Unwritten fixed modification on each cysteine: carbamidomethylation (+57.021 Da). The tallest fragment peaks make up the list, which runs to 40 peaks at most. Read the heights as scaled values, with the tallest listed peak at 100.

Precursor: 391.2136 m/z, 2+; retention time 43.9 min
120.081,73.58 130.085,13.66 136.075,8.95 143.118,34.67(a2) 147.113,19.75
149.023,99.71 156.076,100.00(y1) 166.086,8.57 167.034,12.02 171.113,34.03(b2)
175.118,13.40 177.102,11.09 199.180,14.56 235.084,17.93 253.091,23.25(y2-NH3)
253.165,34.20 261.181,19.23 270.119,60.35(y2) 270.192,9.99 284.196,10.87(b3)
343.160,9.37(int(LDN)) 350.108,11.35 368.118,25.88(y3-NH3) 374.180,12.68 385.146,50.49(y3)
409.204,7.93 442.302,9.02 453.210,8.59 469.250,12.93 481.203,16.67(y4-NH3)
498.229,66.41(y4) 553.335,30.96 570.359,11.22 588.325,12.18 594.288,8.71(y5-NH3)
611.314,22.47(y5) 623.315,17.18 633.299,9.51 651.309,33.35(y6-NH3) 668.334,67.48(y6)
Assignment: LGLLDNH
Estimated confidence: 99%
Molecular formula: C34H56N10O11; Theoretical neutral mass: 780.4130 Da; Precursor mass error: -0.5 ppm; Matched intensity: 53%; Cleavages seen: 6 of 6; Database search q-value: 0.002; Observed mass: 780.413 Da

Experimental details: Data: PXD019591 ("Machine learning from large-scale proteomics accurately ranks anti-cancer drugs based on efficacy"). Source organism: Homo sapiens. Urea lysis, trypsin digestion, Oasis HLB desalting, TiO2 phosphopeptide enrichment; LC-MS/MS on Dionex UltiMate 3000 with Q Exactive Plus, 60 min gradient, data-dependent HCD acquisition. Recorded for this sample: material: cancer cell line. The proteins underwent trypsin digestion. Note that the instrument was Q Exactive Plus.